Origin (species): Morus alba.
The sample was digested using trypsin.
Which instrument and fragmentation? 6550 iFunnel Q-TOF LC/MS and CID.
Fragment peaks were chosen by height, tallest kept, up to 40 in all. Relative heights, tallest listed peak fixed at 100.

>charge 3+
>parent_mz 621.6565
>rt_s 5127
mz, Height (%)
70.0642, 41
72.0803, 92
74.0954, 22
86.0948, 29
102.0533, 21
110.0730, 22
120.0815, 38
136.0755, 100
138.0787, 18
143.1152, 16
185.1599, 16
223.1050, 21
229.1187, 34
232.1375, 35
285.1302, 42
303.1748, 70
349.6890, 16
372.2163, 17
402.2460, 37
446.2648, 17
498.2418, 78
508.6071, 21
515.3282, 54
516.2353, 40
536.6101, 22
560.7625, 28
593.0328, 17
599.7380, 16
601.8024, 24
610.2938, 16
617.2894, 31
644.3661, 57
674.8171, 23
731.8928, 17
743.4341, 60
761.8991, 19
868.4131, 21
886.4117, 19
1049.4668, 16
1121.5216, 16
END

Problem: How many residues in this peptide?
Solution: Residues: 17.

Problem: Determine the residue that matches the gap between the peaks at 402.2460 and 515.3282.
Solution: Spacing 113.0822 -> leucine or isoleucine (L/I), residue mass 113.0841.

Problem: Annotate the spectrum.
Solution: 232.1375 = y2; 303.1748 = y3; 402.2460 = y4; 515.3282 = y5; 644.3661 = y6; 743.4341 = y7; 372.2163 = y7 2+; 285.1302 = b2; 498.2418 = b4; 886.4117 = b8; 1049.4668 = b9; 560.7625 = b10 2+; 610.2938 = b11 2+; 674.8171 = b12 2+; 868.4131 = b8-H2O; 516.2353 = b9-H2O 2+; 70.0642 = immonium P; 72.0803 = immonium V; 86.0948 = immonium L/I; 102.0533 = immonium E; 110.0730 = immonium H; 120.0815 = immonium F; 136.0755 = immonium Y

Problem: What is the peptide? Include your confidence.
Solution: HFNVPFGSYAVELVAGR (near certain, 99%)